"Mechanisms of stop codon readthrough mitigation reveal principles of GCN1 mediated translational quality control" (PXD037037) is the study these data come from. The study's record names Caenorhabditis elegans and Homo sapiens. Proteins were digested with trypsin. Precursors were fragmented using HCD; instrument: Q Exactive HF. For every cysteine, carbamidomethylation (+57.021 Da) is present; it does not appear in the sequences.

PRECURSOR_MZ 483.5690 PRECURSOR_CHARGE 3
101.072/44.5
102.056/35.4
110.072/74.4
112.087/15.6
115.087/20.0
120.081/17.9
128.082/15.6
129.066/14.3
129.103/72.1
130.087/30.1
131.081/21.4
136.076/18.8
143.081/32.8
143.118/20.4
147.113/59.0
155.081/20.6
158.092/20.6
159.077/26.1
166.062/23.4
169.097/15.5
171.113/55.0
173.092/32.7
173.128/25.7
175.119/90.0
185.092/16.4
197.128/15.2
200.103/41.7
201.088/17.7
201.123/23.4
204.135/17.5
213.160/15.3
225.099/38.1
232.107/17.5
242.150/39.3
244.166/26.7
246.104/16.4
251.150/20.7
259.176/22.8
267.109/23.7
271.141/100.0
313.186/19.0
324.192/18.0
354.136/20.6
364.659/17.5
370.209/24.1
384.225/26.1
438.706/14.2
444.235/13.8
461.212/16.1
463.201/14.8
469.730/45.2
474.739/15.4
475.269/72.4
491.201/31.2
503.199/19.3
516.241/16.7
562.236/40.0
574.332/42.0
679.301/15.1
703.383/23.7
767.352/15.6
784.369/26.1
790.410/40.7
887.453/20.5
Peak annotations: 102.06 (imm(E)), 110.07 (imm(H)), 112.09 (imm(R-NH3)), 158.09 (y1-NH3), 175.12 (y1), 225.10 (b2), 246.10 (b4(2+)), 354.14 (b3), 364.66 (b7-H2O(2+)), 444.24 (y8(2+)), 475.27 (y4), 491.20 (b4), 562.24 (b5), 574.33 (y5), 703.38 (y6), 790.41 (y7), 887.45 (y8)
Top candidate: SHEHAPSEVSNVR (99%)
Modifications: none; Bonds covered: 9 of 12